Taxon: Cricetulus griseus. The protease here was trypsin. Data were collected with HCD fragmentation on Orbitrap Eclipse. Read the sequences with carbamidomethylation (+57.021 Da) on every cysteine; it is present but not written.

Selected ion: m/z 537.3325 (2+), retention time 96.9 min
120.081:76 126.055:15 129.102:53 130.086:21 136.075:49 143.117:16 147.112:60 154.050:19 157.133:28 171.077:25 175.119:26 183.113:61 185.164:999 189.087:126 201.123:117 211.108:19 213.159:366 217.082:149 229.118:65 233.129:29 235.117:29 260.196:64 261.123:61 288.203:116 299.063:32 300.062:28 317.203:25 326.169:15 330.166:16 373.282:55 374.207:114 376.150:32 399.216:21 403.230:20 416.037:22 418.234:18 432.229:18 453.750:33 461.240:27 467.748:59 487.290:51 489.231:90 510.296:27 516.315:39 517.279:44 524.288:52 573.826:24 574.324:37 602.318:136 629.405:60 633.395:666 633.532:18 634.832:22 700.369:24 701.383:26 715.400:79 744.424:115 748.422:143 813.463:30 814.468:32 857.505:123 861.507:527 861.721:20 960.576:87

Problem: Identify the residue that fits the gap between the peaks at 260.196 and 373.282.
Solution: Peak-to-peak difference 113.086; matches leucine or isoleucine (L/I), residue mass 113.084.

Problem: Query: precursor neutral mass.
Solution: Result 1072.650 Da; calc: (m/z − 1.00728) × 2.

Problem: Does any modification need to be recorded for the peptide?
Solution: Modifications to report: none.

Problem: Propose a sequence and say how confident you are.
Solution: LVLDPYLLK
Posterior probability: 0.99

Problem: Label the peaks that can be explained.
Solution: y1 (147.112) | y2 (260.196) | y3 (373.282) | y5 (633.395) | y5^2 (317.203) | y6 (748.422) | y7 (861.507) | y8 (960.576) | b2 (213.159) | b6 (701.383) | b7 (814.468) | y1-H2O (129.102) | y1-NH3 (130.086) | a2 (185.164) | internal-LD-CO (201.123) | internal-LD (229.118) | internal-PY-CO (233.129) | internal-PY (261.123) | internal-LDP (326.169) | internal-PYL (374.207) | internal-DPY (376.150) | internal-PYLL (487.290) | internal-LDPY (489.231) | Y immonium (136.075)
Probable second peptide in the scan: SELDLLDIR/2 at m/z 537.30, with y1 (175.119) | b2 (217.082) | y2 (288.203) | b3 (330.166) | y3 (403.230) | y4 (516.315) | y6 (744.424) | y7 (857.505)